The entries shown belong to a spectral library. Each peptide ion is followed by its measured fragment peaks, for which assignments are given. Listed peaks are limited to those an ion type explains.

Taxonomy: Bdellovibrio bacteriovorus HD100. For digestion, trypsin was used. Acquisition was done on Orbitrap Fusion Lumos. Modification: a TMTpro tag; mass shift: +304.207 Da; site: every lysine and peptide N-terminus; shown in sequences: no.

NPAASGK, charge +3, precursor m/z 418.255
226.163: 4 (y1++)
254.676: 5 (y2++)
298.191: 4 (y3++)
305.215: 38 (whole tag)
391.263: 18 (a1)
451.320: 51 (y1)
508.342: 100 (y2)
516.310: 12 (b2)
559.352: 18 (a3)
570.321: 6 (b3-NH3)
577.362: 4 (y3-H2O)
587.347: 57 (b3)
595.374: 79 (y3)
648.402: 16 (y4-H2O)
658.385: 14 (b4)
666.411: 64 (y4)
P(correct): 0.99

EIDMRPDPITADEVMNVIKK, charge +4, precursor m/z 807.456
211.143: 2 (internal PI)
213.086: 2 (internal PD)
305.214: 6 (whole tag)
434.255: 6 (b1)
442.314: 2 (y2++)
451.320: 20 (y1)
475.258: 6 (b5++)
498.254: 4 (internal PITAD)
498.856: 4 (y3++)
500.227: 23 (internal DMRP)
548.383: 4 (y4++)
581.297: 100 (b7++)
605.407: 4 (y5++)
627.300: 2 (internal PITADE)
662.366: 46 (b3)
670.931: 4 (y6++)
686.361: 3 (b9++)
720.460: 4 (y7++)
784.983: 4 (y8++)
829.919: 9 (b12++)
855.816: 20 (y17+++)
883.620: 10 (y2)
894.440: 13 (b13++)
926.168: 3 (b19+++)
943.980: 10 (b14++)
996.702: 9 (y3)
1033.610: 18 (y13++)
1139.651: 2 (y15++)
1144.571: 2 (b7-NH3)
1161.588: 9 (b7)
1209.822: 3 (y5)
1340.854: 2 (y6)
P(correct): 0.99

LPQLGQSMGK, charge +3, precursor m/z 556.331
216.098: 3 (internal QS)
226.119: 12 (internal PQ)
255.109: 7 (internal GQS-H2O)
273.120: 4 (internal GQS)
299.172: 3 (internal QLG)
305.215: 11 (whole tag)
339.203: 4 (internal PQL)
390.303: 9 (a1)
418.299: 100 (b1)
418.735: 4 (y5-H2O++)
451.321: 19 (y1)
508.342: 83 (y2)
515.352: 2 (b2)
615.415: 8 (a3)
639.382: 30 (y3)
643.410: 88 (b3)
708.402: 3 (y4-H2O)
726.414: 32 (y4)
728.499: 6 (a4)
739.466: 2 (b4-NH3)
756.495: 19 (b4)
813.514: 15 (b5)
837.450: 4 (y5-NH3)
854.474: 2 (y5)
894.470: 3 (y6-NH3)
911.494: 5 (y6)
1010.603: 3 (b7-H2O)
P(correct): 0.99

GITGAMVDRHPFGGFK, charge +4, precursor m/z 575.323
217.133: 16 (internal PF-CO)
230.113: 3 (internal TGA)
245.128: 6 (internal PF)
299.698: 3 (y2++)
302.149: 4 (internal PFG)
305.214: 9 (whole tag)
362.236: 31 (b1)
447.324: 9 (a2)
451.319: 100 (y1)
475.320: 31 (b2)
478.778: 9 (y6++)
598.388: 9 (y2)
603.334: 50 (b9++)
633.389: 33 (b4)
655.410: 13 (y3)
671.864: 47 (b10++)
682.872: 12 (y9++)
704.426: 31 (b5)
712.431: 49 (y4)
732.409: 19 (y10++)
797.926: 11 (y11++)
833.445: 4 (y12++)
835.465: 9 (b6)
859.498: 13 (y5)
861.955: 10 (y13++)
912.480: 5 (y14++)
912.981: 6 (y14++ iso1)
956.555: 6 (y6)
1049.555: 5 (b8)
P(correct): 0.99

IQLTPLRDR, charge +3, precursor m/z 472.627
175.119: 38 (y1)
290.144: 6 (y2)
305.214: 53 (whole tag)
320.182: 9 (y5-NH3++)
328.696: 13 (y5++)
379.218: 5 (y6++)
390.304: 33 (a1)
418.299: 100 (b1)
482.272: 13 (internal PLRD)
542.307: 6 (y4-NH3)
546.356: 57 (b2)
639.357: 43 (y5-NH3)
656.384: 24 (y5)
739.420: 4 (y6-H2O)
740.406: 14 (y6-NH3)
757.426: 6 (y6)
760.493: 4 (b4)
853.492: 11 (y7-NH3)
981.552: 19 (y8-NH3)
998.573: 5 (y8)
P(correct): 0.99